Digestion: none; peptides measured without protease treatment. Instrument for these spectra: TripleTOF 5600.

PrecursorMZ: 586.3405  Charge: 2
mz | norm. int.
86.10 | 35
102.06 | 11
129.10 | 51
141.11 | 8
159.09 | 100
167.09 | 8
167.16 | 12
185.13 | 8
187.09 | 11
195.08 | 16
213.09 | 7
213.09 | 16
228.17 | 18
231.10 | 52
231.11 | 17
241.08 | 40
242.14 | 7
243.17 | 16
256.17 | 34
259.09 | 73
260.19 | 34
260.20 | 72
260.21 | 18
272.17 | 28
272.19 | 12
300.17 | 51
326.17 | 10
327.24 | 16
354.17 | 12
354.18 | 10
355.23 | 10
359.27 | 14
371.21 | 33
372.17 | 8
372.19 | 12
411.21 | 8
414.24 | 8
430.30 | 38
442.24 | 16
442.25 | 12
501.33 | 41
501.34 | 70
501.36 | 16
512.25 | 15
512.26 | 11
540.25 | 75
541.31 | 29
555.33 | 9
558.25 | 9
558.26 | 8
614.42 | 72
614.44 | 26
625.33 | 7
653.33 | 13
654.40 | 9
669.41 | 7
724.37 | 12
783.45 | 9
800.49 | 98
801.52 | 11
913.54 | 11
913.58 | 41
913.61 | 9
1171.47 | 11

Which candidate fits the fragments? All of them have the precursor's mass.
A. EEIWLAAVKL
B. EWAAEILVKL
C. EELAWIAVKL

A, that is, EEIWLAAVKL.

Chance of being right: 99%
Fragment matches:
mz,ion
260.20,y(2)
359.27,y(3)
430.30,y(4)
501.34,y(5)
614.42,y(6)
800.49,y(7)
913.58,y(8)
259.09,b(2)
372.17,b(3)
558.25,b(4)
243.17,y(2)-NH3
241.08,b(2)-H2O
354.17,b(3)-H2O
540.25,b(4)-H2O
653.33,b(5)-H2O
724.37,b(6)-H2O
231.10,a(2)
185.13,int(LA)
228.17,int(VK)
256.17,int(LAA)
272.17,int(IW-CO)
300.17,int(IW)
355.23,int(LAAV)
159.09,immonium W